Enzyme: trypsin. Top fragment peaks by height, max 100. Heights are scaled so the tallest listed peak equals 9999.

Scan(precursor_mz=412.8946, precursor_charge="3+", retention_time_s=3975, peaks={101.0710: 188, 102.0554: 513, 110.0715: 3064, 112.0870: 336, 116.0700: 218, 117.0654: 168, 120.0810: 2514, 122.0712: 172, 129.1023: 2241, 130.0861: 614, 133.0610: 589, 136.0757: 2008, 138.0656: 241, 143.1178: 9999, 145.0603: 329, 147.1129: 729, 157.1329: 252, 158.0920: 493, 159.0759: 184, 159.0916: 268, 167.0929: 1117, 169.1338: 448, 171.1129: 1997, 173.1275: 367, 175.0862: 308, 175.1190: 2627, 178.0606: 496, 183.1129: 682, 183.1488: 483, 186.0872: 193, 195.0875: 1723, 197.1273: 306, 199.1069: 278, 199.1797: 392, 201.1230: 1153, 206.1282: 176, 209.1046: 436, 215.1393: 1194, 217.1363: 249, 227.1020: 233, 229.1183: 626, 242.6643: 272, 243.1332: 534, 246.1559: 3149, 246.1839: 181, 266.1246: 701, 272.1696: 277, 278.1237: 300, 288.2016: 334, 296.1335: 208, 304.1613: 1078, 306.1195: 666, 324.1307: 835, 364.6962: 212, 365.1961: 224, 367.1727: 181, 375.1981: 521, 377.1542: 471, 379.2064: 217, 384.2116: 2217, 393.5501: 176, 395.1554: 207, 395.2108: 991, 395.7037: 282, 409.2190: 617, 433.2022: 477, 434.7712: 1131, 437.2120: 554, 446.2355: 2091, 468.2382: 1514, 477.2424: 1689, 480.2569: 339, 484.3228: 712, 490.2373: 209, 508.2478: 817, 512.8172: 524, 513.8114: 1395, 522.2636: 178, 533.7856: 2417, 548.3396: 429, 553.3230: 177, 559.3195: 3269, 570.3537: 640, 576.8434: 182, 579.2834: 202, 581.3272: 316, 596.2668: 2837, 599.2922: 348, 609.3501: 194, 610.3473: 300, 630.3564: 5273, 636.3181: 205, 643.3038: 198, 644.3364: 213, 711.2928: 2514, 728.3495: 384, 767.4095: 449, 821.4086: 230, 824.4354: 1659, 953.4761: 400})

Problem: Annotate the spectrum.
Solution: 102.0554 [Imm-E], 110.0715 [Imm-H], 112.0870 [Imm-R-NH3], 143.1178 [a2], 158.0920 [y1-NH3], 167.0929 [internal GH-CO], 171.1129 [b2], 175.1190 [y1], 195.0875 [internal GH], 209.1046 [internal HA], 215.1393 [internal LE-CO], 243.1332 [internal LE], 246.1559 [y2], 266.1246 [internal GHA], 304.1613 [b6 2+], 306.1195 [internal EGH-H2O], 324.1307 [internal EGH], 375.1981 [y3], 379.2064 [internal GHAL], 384.2116 [y7 2+], 437.2120 [internal LEGH], 446.2355 [y4], 468.2382 [y9-H2O 2+], 477.2424 [y9 2+], 533.7856 [y10 2+], 559.3195 [y5], 581.3272 [y11-H2O 2+], 630.3564 [y6], 767.4095 [y7], 824.4354 [y8], 953.4761 [y9]

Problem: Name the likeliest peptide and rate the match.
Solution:
* GLLEGHALAEAR (99%)